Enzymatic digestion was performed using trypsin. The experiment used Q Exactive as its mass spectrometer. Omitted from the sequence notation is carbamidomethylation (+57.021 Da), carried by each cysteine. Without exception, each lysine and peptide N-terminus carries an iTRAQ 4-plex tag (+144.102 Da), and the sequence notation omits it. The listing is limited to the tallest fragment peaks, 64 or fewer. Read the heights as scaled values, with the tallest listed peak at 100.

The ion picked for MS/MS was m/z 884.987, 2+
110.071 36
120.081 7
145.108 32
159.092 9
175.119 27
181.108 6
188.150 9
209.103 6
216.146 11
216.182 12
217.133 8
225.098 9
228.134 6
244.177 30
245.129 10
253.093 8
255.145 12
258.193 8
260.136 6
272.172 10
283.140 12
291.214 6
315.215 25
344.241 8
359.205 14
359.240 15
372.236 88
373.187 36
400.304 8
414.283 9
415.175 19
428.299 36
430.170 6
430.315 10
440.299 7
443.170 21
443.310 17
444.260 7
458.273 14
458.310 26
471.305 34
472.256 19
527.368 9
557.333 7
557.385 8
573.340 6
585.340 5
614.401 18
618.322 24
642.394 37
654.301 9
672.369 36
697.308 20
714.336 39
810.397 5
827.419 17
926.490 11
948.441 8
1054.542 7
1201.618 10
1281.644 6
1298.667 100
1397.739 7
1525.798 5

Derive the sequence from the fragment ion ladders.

The precursor at m/z 884.987 with charge 2+ has a neutral mass of 1767.959 Da.

y series, C-terminal end first, starting from the mass of water plus a proton (19.018):
y1 175.119: +156.101 = R
y2 272.172: +97.053 = P
y ion 714.336: +442.164 = a stretch of undetermined residues
y ion 827.419: +113.083 = L/I
y ion 926.490: +99.071 = V
y ion 1054.542: +128.052 = Q
y ion 1201.618: +147.076 = F
y ion 1298.667: +97.049 = P
y ion 1397.739: +99.072 = V
y ion 1525.798: +128.059 = Q
MH+ minus the last y ion: 243.17 = V with the terminal +144.10

b ions in order from the N-terminus, measured from a proton (1.007):
b1 244.177: +243.170 = V with the terminal +144.10
b2 372.236: +128.059 = Q
b3 471.305: +99.069 = V

Result: VQVPFQVL<gap 442.164>PR, incomplete where a mass is shown. I and L are not distinguished.

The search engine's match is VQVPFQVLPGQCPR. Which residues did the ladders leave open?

442.164 = PGQC[Carbamidomethyl] (calculated 442.163)
The whole peptide comes to 1767.958 Da, against 1767.959 measured.

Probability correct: 0.99
What each peak is: F immonium = 120.08 | cleaved tag = 145.11 | y_1 = 175.12 | a_1 = 216.18 | int PF-CO = 217.13 | int QV = 228.13 | b_1 = 244.18 | int PF = 245.13 | y_2-NH3 = 255.15 | y_2 = 272.17 | int PGQ = 283.14 | a_2 = 344.24 | b_2 = 372.24 | int PFQ = 373.19 | y_3-NH3 = 415.18 | int PGQC = 443.17 | a_3 = 443.31 | b_3 = 471.31 | int QVPF = 472.26 | int PFQVL = 585.34 | y_6-NH3 = 697.31 | y_6 = 714.34 | y_7-NH3 = 810.40 | y_7 = 827.42 | y_8 = 926.49 | y_9 = 1054.54 | y_10 = 1201.62 | y_11-NH3 = 1281.64 | y_11 = 1298.67 | y_12 = 1397.74 | y_13 = 1525.80